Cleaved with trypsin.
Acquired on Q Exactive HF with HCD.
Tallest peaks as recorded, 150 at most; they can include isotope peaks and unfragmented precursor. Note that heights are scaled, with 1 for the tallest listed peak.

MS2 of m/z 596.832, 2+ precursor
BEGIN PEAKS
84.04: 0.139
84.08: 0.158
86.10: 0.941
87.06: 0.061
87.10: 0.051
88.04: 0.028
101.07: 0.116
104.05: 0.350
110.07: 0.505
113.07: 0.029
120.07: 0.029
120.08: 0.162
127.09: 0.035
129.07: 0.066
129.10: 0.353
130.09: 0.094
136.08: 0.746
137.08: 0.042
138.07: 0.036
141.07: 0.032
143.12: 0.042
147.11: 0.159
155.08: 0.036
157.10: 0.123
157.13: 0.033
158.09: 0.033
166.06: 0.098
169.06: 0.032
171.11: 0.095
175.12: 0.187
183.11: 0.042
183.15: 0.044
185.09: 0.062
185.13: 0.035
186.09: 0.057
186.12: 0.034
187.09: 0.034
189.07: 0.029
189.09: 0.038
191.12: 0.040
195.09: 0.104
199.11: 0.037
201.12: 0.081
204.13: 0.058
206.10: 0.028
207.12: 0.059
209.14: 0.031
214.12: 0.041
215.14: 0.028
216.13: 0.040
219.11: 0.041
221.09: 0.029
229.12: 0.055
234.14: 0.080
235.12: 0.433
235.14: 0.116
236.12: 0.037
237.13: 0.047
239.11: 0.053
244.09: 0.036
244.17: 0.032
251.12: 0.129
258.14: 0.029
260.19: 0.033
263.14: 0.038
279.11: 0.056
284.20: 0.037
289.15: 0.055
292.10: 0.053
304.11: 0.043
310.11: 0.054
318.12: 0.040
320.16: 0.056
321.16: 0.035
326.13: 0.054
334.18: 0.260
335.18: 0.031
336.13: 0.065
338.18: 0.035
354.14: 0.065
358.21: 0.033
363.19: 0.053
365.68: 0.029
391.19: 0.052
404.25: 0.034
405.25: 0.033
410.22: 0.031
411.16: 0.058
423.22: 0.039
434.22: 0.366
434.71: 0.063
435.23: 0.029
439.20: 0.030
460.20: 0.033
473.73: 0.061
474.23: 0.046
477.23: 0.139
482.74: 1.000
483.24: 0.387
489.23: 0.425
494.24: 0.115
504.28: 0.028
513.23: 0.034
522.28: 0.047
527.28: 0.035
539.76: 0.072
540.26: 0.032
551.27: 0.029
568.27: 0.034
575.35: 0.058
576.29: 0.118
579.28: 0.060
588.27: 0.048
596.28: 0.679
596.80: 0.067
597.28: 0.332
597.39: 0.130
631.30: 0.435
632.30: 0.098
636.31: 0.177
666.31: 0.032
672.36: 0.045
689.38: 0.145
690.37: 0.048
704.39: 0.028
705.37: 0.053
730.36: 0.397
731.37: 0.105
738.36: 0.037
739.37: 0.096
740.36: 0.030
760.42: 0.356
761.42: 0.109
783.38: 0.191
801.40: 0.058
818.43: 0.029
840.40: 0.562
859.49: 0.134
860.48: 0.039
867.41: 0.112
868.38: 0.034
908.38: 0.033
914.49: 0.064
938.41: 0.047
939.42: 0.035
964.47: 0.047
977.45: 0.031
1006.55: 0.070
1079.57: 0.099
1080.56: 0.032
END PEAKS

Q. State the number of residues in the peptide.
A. 11 amino acid residues.

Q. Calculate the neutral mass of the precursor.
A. Evaluating 2 × (m/z − 1.00728) gives 1191.649 Da.

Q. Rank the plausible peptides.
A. IGYVALVNESK
Match confidence: confident
Next best: nothing close

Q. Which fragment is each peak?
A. L/I immonium (86.10); Y immonium (136.08); y7 (760.42); y1-H2O (129.10); b3 (334.18); y1 (147.11); K-NH3 immonium (84.08); y6 (689.38); y4 (477.23); E-H2O immonium (84.04); y8 (859.49); y5 (576.29); y7 iso1 (761.42); y10 (1079.57); b2 (171.11); y1-NH3 (130.09); y2 (234.14); N immonium (87.06); internal GYV (320.16); y3 (363.19); internal GYVA (391.19); L/I immonium iso1 (87.10); y6-NH3 (672.36); Y immonium iso1 (137.08); a2 (143.12); y2-H2O (216.13); y8 iso1 (860.48); internal VAL (284.20); y4-NH3 (460.20); b3 iso1 (335.18); b5 (504.28)

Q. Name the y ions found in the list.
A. y1, y2, y3, y4, y5, y6, y7, y8 and y10.